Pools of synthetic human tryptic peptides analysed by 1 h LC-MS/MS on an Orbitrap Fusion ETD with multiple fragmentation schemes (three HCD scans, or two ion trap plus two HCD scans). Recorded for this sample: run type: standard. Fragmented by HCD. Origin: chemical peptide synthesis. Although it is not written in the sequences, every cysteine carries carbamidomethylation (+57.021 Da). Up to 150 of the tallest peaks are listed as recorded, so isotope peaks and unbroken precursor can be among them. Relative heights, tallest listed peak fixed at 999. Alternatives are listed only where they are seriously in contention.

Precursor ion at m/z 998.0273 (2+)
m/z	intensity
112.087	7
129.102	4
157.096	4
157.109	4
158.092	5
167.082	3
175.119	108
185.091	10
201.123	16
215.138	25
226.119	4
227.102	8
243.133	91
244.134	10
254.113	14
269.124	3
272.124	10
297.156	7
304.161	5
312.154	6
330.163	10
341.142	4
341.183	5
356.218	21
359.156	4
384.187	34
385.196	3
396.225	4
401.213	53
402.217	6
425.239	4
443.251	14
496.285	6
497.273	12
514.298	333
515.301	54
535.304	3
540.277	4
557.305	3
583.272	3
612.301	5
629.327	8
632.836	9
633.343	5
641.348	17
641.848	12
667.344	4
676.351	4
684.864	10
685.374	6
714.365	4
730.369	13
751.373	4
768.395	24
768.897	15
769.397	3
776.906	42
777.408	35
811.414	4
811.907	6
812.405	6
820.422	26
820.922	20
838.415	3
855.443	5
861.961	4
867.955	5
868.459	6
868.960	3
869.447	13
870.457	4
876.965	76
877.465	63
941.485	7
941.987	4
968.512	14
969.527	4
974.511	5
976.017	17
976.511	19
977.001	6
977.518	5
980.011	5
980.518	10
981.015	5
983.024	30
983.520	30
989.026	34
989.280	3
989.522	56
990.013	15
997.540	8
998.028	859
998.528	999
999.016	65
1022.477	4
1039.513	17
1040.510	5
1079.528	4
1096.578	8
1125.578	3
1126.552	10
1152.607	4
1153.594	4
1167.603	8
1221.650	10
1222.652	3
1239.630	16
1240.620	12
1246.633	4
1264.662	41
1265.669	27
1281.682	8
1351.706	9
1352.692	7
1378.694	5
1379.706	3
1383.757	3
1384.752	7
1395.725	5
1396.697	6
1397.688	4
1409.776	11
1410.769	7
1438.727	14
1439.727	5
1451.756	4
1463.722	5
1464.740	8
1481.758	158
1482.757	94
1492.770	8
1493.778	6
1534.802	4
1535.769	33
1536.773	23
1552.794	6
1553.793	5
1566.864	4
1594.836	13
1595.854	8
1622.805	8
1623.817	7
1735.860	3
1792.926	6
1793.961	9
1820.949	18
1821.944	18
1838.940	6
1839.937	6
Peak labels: 175.119 is y1 +R, 304.161 is y2 +E, 401.213 is y3 +P, 514.298 is y4 +L, 629.327 is y5 +D, 730.369 is y6 +T, 557.305 is y9^2 +QVR, 1281.682 is y11 +PA, 641.348 is y11^2, 684.864 is y12^2 +S, 1552.794 is y14 +PS, 776.906 is y14^2, 820.422 is y15^2 +S, 876.965 is y16^2 +L, 941.485 is y17^2 +E, 243.133 is b2 +LE, 356.218 is b3 +L, 443.251 is b4 +S, 714.365 is b7 +PSS, 811.414 is b8 +P, 1481.758 is b14, 1594.836 is b15 +L, 1820.949 is b17 +PE, 157.109 is y1-H2O, 158.092 is y1-NH3, 384.187 is y3-NH3, 496.285 is y4-H2O, 497.273 is y4-NH3, 612.301 is y5-NH3, 869.447 is y7-NH3, 968.512 is y8-NH3, 1096.578 is y9-NH3, 1167.603 is y10-NH3, 1264.662 is y11-NH3, 632.836 is y11-NH3^2, 676.351 is y12-NH3^2, 1438.727 is y13-NH3, 1534.802 is y14-H2O, 1535.769 is y14-NH3, 768.395 is y14-NH3^2, 1622.805 is y15-NH3, 811.907 is y15-NH3^2, 867.955 is y16-H2O^2, 425.239 is b4-H2O, 1464.740 is b14-NH3, 215.138 is a2, 989.026 is prec-H2O^2, 989.522 is prec-NH3^2, 998.028 is prec^2, 157.096 is internal SP-CO, 167.082 is internal SP-H2O, 185.091 is internal SP, 201.123 is internal LS, 227.102 is internal PE, 254.113 is internal SPS-H2O, 272.124 is internal SPS, 297.156 is internal PAQ, 312.154 is internal ELS-H2O, 330.163 is internal ELS, 359.156 is internal SPSS, 396.225 is internal PAQV, 112.087 is R-NH3 immonium, 244.134 is b2 iso1, 402.217 is y3 iso1, 515.301 is y4 iso1, 633.343 is y11-NH3^2 iso1, 641.848 is y11^2 iso1, 768.897 is y14-NH3^2 iso1, 769.397 is y14-NH3^2 iso2, 777.408 is y14^2 iso1, 812.405 is y15-NH3^2 iso1, 820.922 is y15^2 iso1, 868.459 is y16-H2O^2 iso1, 868.960 is y16-H2O^2 iso2, 870.457 is y7-NH3 iso1, 877.465 is y16^2 iso1, 941.987 is y17^2 iso1, 998.528 is prec^2 iso1, 1265.669 is y11-NH3 iso1, 1439.727 is y13-NH3 iso1, 1482.757 is b14 iso1, 1536.773 is y14-NH3 iso1, 1553.793 is y14 iso1, 1623.817 is y15-NH3 iso1, 1821.944 is b17 iso1
Possible peptides: {"LELSPSSPAQVRTDLPER": "99%"}
Monoisotopic mass: 1994.0433 Da
Bond coverage: 14 of 17
Order not fixed by the main ion series: P5-S6, Q10-R12